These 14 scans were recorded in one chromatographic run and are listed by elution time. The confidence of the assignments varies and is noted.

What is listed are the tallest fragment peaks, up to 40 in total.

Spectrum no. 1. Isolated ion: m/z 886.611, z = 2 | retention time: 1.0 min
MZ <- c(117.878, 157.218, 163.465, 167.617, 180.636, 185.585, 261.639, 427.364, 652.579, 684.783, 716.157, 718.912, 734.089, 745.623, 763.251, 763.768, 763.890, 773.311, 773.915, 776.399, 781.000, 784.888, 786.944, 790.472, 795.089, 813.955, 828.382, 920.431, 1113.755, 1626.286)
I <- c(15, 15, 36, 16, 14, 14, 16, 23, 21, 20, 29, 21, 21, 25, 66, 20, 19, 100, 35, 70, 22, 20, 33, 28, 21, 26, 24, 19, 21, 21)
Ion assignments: none
Suggested sequence: unassigned

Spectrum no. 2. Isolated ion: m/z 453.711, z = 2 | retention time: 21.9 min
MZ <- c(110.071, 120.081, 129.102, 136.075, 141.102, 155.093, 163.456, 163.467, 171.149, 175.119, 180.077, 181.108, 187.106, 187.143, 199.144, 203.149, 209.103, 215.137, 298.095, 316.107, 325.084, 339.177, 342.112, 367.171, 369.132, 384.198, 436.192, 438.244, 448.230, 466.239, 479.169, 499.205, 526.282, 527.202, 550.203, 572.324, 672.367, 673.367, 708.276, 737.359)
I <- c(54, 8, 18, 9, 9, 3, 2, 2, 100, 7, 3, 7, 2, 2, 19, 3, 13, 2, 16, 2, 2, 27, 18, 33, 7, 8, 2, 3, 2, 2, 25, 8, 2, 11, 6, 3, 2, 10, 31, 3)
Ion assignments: none
Suggested sequence: none found

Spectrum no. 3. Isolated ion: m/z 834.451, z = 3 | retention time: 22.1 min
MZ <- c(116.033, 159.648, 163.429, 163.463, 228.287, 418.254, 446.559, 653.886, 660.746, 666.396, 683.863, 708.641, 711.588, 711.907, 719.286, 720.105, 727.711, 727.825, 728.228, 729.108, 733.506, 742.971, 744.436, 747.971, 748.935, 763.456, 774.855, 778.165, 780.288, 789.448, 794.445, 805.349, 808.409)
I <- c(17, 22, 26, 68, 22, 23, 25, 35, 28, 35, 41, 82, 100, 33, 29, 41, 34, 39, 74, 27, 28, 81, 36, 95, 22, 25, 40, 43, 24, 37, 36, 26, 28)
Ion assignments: none
Suggested sequence: unidentified

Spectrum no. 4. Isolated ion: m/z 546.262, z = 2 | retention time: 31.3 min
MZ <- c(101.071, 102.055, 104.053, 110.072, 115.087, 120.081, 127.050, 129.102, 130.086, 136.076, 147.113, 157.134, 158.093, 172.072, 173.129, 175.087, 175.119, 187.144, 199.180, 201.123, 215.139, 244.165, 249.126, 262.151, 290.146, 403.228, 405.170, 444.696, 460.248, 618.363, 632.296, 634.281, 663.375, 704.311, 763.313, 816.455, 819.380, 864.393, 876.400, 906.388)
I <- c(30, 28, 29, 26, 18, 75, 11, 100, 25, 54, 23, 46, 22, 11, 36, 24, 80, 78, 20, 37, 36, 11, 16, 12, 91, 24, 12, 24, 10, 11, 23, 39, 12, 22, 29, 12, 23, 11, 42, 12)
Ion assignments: {"147.113": "y1 +K", "244.165": "y2 +P", "634.281": "y6", "819.380": "y8 +QG", "906.388": "y9 +S", "129.102": "y1-H2O", "130.086": "y1-NH3", "444.696": "y9-H2O²⁺", "249.126": "b6-H2O²⁺", "101.071": "Imm-Q", "102.055": "Imm-E", "104.053": "Imm-M"}
Suggested sequence: KGSQGGM(+15.99)EGPK
Confidence: 70%
Lower-ranked matches: none close

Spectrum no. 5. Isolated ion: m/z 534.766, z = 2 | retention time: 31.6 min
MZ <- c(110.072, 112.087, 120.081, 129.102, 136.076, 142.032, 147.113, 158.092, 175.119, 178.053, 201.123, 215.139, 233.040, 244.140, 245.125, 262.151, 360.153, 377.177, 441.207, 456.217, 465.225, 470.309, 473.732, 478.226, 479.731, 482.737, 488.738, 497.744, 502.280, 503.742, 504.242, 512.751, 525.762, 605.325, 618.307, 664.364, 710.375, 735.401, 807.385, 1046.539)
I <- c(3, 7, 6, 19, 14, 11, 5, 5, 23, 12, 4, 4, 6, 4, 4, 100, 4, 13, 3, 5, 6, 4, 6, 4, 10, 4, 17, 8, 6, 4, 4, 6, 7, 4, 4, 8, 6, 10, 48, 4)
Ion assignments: {"175.119": "y1 +R", "262.151": "y2 +S", "377.177": "y3 +D", "478.226": "y4 +T", "201.123": "b2 +SI", "807.385": "b7", "158.092": "y1-NH3", "244.140": "y2-H2O", "245.125": "y2-NH3", "360.153": "y3-NH3", "482.737": "y8-NH3²⁺", "525.762": "precursor-H2O²⁺", "112.087": "Imm-R-NH3", "136.076": "Imm-Y"}
Suggested sequence: SINIYTDSR
Confidence: 50%
Lower-ranked matches: AAAAGHRGDSR, probability 5%
Another sequence also explains some of the peaks.

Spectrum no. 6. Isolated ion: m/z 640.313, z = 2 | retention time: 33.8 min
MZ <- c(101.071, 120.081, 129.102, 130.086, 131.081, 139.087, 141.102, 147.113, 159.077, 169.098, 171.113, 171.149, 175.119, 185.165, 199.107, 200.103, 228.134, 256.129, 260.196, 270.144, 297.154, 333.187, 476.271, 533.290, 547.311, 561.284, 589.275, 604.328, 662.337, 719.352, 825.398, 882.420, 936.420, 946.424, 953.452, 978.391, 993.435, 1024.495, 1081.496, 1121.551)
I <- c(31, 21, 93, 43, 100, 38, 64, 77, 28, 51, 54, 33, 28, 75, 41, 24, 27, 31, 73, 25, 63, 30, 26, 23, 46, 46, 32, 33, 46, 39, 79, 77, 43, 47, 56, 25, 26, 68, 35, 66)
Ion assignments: {"147.113": "y1 +K", "561.284": "y5", "662.337": "y6 +T", "825.398": "y7 +Y", "882.420": "y8 +G", "953.452": "y9 +A", "129.102": "y1-H2O", "130.086": "y1-NH3", "936.420": "y9-NH3", "101.071": "a2", "256.129": "int(GTP)", "270.144": "int(TPA)"}
Suggested sequence: AGTPAGYTEDLGK
Confidence: 95%
Lower-ranked matches: none close
Molecular formula: C55H86N14O21; Taxon: Sus scrofa

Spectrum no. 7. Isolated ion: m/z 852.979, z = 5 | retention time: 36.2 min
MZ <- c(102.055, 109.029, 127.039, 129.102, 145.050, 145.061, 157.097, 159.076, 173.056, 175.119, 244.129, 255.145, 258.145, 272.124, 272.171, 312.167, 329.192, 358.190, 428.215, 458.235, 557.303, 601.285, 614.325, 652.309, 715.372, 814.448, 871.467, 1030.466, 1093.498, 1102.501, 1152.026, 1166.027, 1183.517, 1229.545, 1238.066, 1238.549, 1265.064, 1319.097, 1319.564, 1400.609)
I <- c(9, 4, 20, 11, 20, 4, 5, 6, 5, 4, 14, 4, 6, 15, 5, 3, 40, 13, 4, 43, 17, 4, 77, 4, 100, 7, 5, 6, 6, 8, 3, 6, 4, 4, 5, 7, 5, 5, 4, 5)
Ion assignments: none
Suggested sequence: no confident match

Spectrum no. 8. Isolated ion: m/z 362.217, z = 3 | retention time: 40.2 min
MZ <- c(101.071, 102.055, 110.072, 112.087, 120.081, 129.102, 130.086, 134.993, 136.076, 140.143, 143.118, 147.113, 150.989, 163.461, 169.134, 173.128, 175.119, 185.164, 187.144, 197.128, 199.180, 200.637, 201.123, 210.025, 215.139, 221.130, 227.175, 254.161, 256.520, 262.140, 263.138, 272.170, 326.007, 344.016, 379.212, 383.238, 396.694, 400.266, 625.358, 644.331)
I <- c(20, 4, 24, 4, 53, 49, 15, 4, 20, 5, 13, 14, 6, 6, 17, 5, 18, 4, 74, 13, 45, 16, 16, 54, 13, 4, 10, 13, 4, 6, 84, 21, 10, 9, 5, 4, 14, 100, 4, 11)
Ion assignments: {"147.113": "y1 +K", "400.266": "y3 +PR", "200.637": "y3²⁺", "644.331": "y5 +ED", "379.212": "y6²⁺ +I", "215.139": "b2 +TL", "129.102": "y1-H2O", "130.086": "y1-NH3", "383.238": "y3-NH3", "197.128": "b2-H2O", "187.144": "a2", "102.055": "Imm-E", "112.087": "Imm-R-NH3"}
Suggested sequence: TLLIEDPRK
Confidence: 80%
Lower-ranked matches: none close

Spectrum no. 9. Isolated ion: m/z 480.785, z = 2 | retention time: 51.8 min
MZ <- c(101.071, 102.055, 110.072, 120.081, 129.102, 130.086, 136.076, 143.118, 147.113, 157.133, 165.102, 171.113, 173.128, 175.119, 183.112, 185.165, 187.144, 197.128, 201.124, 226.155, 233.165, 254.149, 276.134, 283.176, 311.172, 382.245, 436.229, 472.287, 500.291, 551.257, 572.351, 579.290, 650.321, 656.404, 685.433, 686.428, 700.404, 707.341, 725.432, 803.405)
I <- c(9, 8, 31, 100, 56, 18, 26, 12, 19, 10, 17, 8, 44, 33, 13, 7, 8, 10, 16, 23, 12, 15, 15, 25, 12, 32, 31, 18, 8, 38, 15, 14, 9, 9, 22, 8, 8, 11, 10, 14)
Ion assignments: {"175.119": "y1 +R", "572.351": "y5", "685.433": "y6 +I", "276.134": "b2 +FQ", "101.071": "Imm-Q", "120.081": "Imm-F"}
Suggested sequence: FQIAQVVR
Confidence: 40%
Lower-ranked matches: none close

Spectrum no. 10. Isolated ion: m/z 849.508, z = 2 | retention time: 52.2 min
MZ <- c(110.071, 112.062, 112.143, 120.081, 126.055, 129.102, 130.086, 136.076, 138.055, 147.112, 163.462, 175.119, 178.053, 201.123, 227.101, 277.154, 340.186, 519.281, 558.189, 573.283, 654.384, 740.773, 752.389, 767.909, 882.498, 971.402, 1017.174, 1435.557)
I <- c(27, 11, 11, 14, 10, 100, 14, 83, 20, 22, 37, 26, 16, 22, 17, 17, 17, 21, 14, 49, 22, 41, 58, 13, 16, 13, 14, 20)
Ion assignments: none
Suggested sequence: no confident match

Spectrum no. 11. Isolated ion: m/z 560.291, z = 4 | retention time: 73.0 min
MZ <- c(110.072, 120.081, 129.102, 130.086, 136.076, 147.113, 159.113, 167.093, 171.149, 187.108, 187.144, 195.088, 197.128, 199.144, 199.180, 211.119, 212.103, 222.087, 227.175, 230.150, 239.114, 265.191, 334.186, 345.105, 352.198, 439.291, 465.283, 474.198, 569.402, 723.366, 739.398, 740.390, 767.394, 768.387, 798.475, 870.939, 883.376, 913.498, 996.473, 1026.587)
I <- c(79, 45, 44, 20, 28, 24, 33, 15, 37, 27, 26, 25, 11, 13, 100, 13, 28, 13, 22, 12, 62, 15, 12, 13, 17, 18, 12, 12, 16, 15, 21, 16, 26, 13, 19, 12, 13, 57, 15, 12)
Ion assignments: none
Suggested sequence: none found

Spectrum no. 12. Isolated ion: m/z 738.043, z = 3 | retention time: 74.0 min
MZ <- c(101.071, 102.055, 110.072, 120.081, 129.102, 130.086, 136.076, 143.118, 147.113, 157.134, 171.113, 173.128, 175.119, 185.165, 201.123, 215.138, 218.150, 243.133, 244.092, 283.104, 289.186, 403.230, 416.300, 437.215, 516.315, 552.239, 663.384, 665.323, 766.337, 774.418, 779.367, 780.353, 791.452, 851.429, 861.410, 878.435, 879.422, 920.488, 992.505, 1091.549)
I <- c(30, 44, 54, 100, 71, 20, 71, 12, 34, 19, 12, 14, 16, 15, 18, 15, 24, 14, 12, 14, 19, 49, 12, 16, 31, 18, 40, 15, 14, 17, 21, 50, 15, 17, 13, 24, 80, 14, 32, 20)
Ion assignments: none
Suggested sequence: no peptide assigned

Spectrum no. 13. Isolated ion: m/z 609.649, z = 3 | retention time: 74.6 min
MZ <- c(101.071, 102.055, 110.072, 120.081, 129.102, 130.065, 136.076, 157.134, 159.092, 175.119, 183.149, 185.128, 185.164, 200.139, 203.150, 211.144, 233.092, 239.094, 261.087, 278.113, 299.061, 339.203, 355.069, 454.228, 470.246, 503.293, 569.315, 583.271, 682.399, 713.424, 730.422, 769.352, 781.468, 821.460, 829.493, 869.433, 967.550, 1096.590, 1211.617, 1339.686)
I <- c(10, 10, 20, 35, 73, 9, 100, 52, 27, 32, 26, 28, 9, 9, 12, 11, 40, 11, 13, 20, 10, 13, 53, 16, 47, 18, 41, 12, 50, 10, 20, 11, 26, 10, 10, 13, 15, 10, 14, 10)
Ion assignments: none
Suggested sequence: no confident match

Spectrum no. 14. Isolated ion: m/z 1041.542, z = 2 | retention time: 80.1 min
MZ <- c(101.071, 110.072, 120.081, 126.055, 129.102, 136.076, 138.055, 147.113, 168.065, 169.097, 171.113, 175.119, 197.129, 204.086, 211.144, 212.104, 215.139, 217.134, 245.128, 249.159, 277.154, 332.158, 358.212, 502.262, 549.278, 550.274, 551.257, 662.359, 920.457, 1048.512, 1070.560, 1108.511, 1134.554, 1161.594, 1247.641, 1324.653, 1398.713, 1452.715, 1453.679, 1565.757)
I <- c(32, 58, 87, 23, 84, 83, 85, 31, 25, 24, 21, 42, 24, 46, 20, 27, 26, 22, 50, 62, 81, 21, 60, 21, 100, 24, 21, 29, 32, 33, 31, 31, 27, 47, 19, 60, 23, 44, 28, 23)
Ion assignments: {"175.119": "y1 +R", "549.278": "y4 +PNY", "662.359": "y5 +I", "920.457": "y7 +EE", "1048.512": "y8 +Q", "1161.594": "y9 +I", "1324.653": "y10 +Y", "1452.715": "y11 +Q", "332.158": "int(SPF)", "358.212": "int(PFL)", "101.071": "Imm-Q", "120.081": "Imm-F", "136.076": "Imm-Y"}
Suggested sequence: ASPFLLQYIQEEIPNYR via the M+1 peak
Confidence: 90%
Lower-ranked matches: none close
Molecular formula: C97H145N23O28

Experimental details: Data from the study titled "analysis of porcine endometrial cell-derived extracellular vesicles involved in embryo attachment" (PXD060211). Sample: Sus scrofa domesticus. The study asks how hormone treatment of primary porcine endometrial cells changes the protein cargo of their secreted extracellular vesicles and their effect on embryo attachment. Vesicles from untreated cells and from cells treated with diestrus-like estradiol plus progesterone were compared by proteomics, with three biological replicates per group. Cleavage enzyme: trypsin. Source instrument: Q Exactive.